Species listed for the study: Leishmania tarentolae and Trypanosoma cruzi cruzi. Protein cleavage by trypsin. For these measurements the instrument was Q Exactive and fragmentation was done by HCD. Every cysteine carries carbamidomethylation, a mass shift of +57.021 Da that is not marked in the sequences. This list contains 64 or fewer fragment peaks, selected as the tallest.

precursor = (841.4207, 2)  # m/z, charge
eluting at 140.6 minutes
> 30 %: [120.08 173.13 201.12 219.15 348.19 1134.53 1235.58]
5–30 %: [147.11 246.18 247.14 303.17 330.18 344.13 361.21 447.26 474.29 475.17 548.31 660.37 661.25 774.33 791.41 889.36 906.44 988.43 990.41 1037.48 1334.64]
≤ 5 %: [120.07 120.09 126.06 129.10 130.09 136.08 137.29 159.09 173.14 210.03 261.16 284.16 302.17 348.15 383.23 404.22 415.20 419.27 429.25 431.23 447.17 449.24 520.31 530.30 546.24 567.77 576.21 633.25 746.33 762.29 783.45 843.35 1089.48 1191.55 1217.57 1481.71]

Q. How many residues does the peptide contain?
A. Peptide length = 14 residues.

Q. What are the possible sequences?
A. SLFVTPMDMWLDVK
P(correct): 0.99

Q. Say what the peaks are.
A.
ion	m/z
immonium F	120.08
y1-H2O	129.10
y1-NH3	130.09
y1	147.11
immonium W	159.09
a2	173.13
b2	201.12
int(FV-CO)	219.15
y2	246.18
int(FV)	247.14
int(LF)	261.16
b3-H2O	330.18
int(PMD)	344.13
b3	348.19
y3	361.21
int(WLD)	415.20
a4	419.27
b4-H2O	429.25
b4	447.26
y4	474.29
int(PMDM)	475.17
a5	520.31
b5-H2O	530.30
int(DMWL)	546.24
b5	548.31
y9^2	567.77
y5	660.37
int(PMDMWL)	774.33
y6	791.41
y7	906.44
y8	1037.48
y9	1134.53
y10-H2O	1217.57
y10	1235.58
y11	1334.64
y12	1481.71

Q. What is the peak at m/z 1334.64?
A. Identity of m/z 1334.64: y11 - the last 11 residues (VTPMDMWLDVK), charge 1+.

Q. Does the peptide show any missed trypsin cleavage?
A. Count: 0.

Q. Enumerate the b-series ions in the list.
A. b2, b3, b4 and b5.